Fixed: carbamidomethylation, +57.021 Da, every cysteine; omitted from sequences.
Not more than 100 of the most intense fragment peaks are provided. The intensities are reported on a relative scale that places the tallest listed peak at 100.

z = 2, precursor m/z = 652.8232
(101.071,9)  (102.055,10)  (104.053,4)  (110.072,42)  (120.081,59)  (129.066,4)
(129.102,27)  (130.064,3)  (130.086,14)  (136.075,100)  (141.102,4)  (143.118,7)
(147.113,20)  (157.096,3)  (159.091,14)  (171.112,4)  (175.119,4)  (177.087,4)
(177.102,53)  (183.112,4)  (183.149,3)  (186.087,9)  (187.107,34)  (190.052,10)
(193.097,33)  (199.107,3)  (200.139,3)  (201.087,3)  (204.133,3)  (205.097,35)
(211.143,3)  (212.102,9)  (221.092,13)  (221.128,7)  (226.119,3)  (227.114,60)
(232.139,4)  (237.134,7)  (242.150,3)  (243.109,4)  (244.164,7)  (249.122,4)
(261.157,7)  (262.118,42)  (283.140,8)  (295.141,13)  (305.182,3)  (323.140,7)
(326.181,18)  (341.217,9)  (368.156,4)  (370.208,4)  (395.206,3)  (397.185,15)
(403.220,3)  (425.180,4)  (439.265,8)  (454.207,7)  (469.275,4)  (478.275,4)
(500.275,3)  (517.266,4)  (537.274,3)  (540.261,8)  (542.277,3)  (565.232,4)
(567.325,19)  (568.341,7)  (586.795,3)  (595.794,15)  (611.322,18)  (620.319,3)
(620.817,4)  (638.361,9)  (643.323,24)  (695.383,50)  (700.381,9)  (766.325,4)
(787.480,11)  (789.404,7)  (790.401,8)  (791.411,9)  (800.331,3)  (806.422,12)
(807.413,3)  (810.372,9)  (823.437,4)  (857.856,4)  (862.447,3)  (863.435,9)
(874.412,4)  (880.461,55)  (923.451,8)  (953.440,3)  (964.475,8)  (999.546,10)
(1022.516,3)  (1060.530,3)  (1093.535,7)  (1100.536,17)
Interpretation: GFGYGQGAGALVHA (prob. 0.99)
Modifications: none
Precursor mass error: +0.7 ppm
Share of listed intensity explained: 57%
Bond coverage: 10 of 13
Source protein: Cysteine and glycine-rich protein 2 (CSRP2, Q16527)
Location: 179-192
Protein's organism: Homo sapiens
Precursor neutral mass: 1303.632 Da
Order not shown by the fragments: G1-F2, G9-A10, H13-A14
Fragment assignments: 101.071 is imm(Q), 110.072 is imm(H), 120.081 is imm(F), 129.066 is int. GA, 136.075 is imm(Y), 177.102 is a2, 186.087 is int. GQ, 193.097 is int. GY-CO, 205.097 is b2, 221.092 is int. GY, 227.114 is y2, 237.134 is int. VH, 242.150 is int. GAL, 243.109 is int. GQG, 262.118 is b3, 326.181 is y3, 341.217 is int. GALV, 397.185 is a4, 425.180 is b4, 439.265 is y4, 567.325 is y6, 638.361 is y7, 695.383 is y8, 823.437 is y9, 863.435 is y10-NH3, 880.461 is y10, 1100.536 is y12

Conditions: The sample was prepared from Homo sapiens. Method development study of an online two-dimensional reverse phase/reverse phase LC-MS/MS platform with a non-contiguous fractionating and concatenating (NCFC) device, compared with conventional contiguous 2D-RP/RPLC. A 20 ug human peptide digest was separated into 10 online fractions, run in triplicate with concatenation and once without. Sample conditions: fraction: 06. Precursors were fragmented using HCD.